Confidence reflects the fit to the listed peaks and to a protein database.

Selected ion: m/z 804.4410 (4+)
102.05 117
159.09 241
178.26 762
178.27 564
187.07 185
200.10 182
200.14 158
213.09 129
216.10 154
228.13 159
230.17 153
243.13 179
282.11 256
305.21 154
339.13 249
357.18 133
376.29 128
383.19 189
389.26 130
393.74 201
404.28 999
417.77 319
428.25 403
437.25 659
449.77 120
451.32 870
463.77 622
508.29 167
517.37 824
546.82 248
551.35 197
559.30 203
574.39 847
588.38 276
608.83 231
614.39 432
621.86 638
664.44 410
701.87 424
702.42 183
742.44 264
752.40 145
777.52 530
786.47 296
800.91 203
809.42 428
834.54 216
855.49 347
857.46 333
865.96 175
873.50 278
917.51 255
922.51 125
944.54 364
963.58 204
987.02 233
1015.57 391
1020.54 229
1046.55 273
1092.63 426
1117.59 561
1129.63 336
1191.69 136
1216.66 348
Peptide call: [+304.2071]-VLGPDSAANLELINTWVAENTNHK[+304.2071] (confidence 0.99)
Elemental formula: C130[13C]14H230N34[15N]4O44
Calculated monoisotopic mass: 3213.7279 Da
Precursor error: +2.2 ppm
Intensity explained: 55%
Bond coverage: 21 of 23
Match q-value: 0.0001
Protein match: Plasma protease C1 inhibitor (Serping1, P97290)
Residues: 255-278
Taxon: Mus musculus
Measured neutral mass: 3213.735 Da
Fragment annotation: 404.28: b(1), 451.32: y(1), 574.39: b(3), 517.37: b(2), 1117.59: y(7), 809.42: y(11) 2+, 701.87: y(9) 2+, 1015.57: b(8), 944.54: b(7), 1216.66: y(8), 855.49: b(6)-H2O, 1129.63: b(9), 786.47: b(5), 873.50: b(6), 588.38: y(2), 1046.55: y(6), 917.51: y(5), 159.09: imm(W), 987.02: y(14) 2+, 608.83: y(8) 2+, 559.30: y(7) 2+, 800.91: y(11)-NH3 2+, 383.19: int. LGPD, 702.42: y(3), 243.13: int. LE, 865.96: y(12) 2+, 228.13: int. NL, 200.14: int. NL-CO, 216.10: int. NT, 305.21: intact tag, 752.40: y(10) 2+, 357.18: int. NLE, 213.09: int. PD, 376.29: a(1), 922.51: y(13) 2+, 102.05: imm(E)

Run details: Derived from Mus musculus. Sample details: material: heart. Peptides were produced with trypsin as the protease. Instrument: Orbitrap Fusion Lumos, HCD.